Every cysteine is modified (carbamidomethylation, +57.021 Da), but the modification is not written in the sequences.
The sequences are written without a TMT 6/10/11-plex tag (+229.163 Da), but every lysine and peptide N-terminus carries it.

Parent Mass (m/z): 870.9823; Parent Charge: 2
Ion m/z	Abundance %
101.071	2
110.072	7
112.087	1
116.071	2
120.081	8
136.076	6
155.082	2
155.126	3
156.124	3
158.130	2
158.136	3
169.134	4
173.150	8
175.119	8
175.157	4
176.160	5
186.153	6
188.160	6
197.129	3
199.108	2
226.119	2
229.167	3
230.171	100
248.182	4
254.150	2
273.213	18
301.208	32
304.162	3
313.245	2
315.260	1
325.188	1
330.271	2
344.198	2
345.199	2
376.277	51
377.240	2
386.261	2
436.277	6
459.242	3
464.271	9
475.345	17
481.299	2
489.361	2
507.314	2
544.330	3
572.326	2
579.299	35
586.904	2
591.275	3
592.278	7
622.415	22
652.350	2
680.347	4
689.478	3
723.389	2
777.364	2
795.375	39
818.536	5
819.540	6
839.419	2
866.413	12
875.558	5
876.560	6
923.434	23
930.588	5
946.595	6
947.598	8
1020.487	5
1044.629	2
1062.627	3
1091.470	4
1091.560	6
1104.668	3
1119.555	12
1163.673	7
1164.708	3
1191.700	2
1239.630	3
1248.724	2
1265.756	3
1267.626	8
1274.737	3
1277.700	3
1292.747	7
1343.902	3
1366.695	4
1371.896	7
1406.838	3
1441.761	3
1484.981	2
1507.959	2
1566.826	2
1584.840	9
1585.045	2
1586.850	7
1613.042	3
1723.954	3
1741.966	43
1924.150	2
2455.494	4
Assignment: AYDTDAGPVFVK
Chance of being right: 0.99
Other possibilities: none
Modified residues: only the fixed ones
Molecular formula: C75[13C]8H127N15[15N]2O23
Mass error: +0.0 ppm
Matched intensity: 61%
Backbone bonds with an ion: 11 of 11
Protein match: Fructosamine-3-kinase (FN3K, Q9H479)
Protein positions: 30-41
Taxon: Homo sapiens
Order not fixed by the main ion series: none
Ion assignments: 120.081 [Imm-F], 136.076 [Imm-Y], 155.082 [int GP], 169.134 [int PV-CO], 197.129 [int PV], 226.119 [int AGP], 230.171 [tag ion], 254.150 [int GPV], 273.213 [a1], 301.208 [b1], 325.188 [int AGPV], 344.198 [int PVF], 376.277 [y1], 436.277 [a2], 464.271 [b2], 475.345 [y2], 579.299 [b3], 622.415 [y3], 652.350 [a4], 680.347 [b4], 777.364 [b5-H2O], 795.375 [b5], 818.536 [y5], 866.413 [b6], 875.558 [y6], 923.434 [b7], 946.595 [y7], 1020.487 [b8], 1091.560 [a9], 1119.555 [b9], 1277.700 [y10]

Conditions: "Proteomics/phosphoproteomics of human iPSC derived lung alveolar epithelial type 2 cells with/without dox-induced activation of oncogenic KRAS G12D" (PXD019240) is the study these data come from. Species of origin: Homo sapiens. The digestion used trypsin. Recorded on Q Exactive HF-X. Processing: isotope clusters collapsed and converted to charge 1; other peaks left as measured.